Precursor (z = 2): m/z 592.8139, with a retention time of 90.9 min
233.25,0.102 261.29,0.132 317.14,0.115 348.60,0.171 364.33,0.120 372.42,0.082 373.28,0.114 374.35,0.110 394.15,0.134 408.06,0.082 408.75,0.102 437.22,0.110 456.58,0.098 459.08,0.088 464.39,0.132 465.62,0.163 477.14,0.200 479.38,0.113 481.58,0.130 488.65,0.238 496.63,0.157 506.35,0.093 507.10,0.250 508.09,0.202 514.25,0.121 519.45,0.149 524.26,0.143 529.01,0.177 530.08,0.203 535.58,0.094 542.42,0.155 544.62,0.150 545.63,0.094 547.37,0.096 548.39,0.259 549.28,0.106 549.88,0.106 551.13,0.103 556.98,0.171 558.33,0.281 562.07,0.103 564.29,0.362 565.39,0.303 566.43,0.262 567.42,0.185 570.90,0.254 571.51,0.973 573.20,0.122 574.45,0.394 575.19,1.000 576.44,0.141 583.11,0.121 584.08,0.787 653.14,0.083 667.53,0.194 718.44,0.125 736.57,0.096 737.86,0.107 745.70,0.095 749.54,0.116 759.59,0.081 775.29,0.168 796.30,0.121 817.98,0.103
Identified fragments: -
Proposed peptide: none found

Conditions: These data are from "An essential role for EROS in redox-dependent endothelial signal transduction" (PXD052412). The sample analysed here came from Homo sapiens. Sample details: strain: HUVEC; material: cells. Proteolysis: trypsin. How were the spectra acquired? On LTQ Orbitrap Elite, using CID. Fragment masses are of low resolution, good to about 0.5 m/z.